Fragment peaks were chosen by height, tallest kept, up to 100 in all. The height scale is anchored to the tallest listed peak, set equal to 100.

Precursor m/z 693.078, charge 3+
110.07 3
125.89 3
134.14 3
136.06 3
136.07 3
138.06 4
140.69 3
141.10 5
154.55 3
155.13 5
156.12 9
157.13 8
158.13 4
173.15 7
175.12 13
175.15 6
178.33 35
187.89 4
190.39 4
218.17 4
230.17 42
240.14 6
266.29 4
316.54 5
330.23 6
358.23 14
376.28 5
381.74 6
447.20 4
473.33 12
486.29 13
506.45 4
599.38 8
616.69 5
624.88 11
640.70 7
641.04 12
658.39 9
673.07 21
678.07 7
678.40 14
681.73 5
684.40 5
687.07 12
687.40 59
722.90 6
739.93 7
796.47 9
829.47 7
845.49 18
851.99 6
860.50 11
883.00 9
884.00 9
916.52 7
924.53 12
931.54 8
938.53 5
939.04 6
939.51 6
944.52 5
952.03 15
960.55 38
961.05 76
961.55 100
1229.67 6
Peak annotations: y1 175.12; cleaved tag 230.17; a1 330.23; b1 358.23; y4++ 381.74; b2 486.29; b3 599.38; y6++ 624.88; b7++ 658.39; precursor-H2O+++ 687.07; precursor-NH3+++ 687.40; b8++ 722.90; y8++ 739.93; y9++ 796.47; b5 829.47; y10-NH3++ 851.99; y10++ 860.50
Proposed sequence: [TMT6plex]-QQITEK[TMT6plex]EEK[TMT6plex]TR, very high, 99%
Mods: a TMT 6/10/11-plex tag on the N-terminus, a TMT 6/10/11-plex tag on K6 and a TMT 6/10/11-plex tag on K9 | Calculated mass: 2076.2148 Da | Intensity explained: 30% | Bonds covered: 7 of 10 | Protein: Nucleoprotein TPR (TPR, P12270) | Protein positions: 1544-1554 | Measured neutral mass: 2076.212 Da

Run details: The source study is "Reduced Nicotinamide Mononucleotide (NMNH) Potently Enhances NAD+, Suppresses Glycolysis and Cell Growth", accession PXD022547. The origin of the sample is Homo sapiens. Sample details: material: cultured cells. The digest was prepared with trypsin. Recorded with HCD fragmentation (instrument: Orbitrap Fusion Lumos).